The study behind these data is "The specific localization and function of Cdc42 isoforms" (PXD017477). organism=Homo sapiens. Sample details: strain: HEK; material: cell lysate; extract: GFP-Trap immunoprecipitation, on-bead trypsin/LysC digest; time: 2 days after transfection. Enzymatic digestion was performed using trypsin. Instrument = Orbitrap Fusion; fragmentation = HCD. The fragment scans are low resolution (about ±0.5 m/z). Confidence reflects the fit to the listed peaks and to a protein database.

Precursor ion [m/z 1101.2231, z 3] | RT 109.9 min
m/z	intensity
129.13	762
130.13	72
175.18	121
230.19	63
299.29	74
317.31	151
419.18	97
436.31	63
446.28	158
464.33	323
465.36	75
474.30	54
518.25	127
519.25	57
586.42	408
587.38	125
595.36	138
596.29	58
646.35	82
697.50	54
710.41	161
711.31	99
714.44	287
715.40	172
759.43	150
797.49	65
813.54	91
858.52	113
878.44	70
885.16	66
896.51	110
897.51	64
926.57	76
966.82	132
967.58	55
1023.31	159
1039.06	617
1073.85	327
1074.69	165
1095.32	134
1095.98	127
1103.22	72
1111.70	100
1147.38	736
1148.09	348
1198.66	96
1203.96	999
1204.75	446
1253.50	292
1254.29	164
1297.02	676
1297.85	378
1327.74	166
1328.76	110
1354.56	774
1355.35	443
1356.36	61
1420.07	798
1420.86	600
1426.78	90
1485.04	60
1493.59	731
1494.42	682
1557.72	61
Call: STKFMDSVIFTLYNYASNQREEYLLLR
ID confidence: secure
PTMs: none; Molecular formula: C150H229N37O45S; Monoisotopic mass: 3300.6489 Da; Share of listed intensity explained: 49%; Bonds covered: 13 of 26; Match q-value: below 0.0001; Species: Homo sapiens; Stretches of unproven order: S1-T2, N14-L26
Ions assigned: y19(2+) (1203.96) | y23(2+) (1420.07) | y22(2+) (1354.56) | y18(2+) (1147.38) | y24(2+) (1493.59) | y21(2+) (1297.02) | y17(2+) (1073.85) | b4 (464.33) | y20(2+) (1253.50) | b6 (710.41) | y16(2+) (1023.31) | b4-H2O (446.28) | b3 (317.31) | b5 (595.36) | precursor-H2O(3+) (1095.32) | y15(2+) (966.82) | y1 (175.18) | b8 (896.51) | b4+i (465.36) | b3-H2O (299.29) | b8-H2O (878.44) | y14(2+) (885.16) | b7 (797.49) | b8+i (897.51) | a4 (436.31) | y25(2+) (1557.72) | b5+i (596.29)